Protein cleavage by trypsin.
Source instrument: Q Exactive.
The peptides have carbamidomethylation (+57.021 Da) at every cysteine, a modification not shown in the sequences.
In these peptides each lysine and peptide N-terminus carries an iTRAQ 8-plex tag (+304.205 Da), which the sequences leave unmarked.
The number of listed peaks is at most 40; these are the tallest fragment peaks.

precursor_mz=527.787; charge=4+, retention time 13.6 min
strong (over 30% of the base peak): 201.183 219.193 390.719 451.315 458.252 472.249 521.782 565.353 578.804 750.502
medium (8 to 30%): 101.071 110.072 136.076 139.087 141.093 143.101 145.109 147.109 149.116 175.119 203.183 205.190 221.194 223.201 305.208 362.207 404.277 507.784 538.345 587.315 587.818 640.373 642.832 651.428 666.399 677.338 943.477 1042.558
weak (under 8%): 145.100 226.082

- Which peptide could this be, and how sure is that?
  RFDGYVNQSATNK
Estimated probability: 99%

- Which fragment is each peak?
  [(451.315, "y1 +K"), (565.353, "y2 +N"), (666.399, "y3 +T"), (362.207, "b3 2+ +RFD"), (390.719, "b4 2+ +G"), (472.249, "b5 2+ +Y"), (1042.558, "b6 +V"), (521.782, "b6 2+"), (578.804, "b7 2+ +N"), (642.832, "b8 2+ +Q"), (677.338, "b9-H2O 2+"), (101.071, "imm(Q)"), (136.076, "imm(Y)")]

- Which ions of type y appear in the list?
  y1, y2 and y3.

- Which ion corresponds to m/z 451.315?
  m/z 451.315 represents y1, namely the last residue (K), charge 1+.

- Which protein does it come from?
  Very long-chain fatty acid transport protein (FATP4, A0A6N0C0H8), residues 487 to 499.

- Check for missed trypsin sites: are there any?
  n = 1; after R1.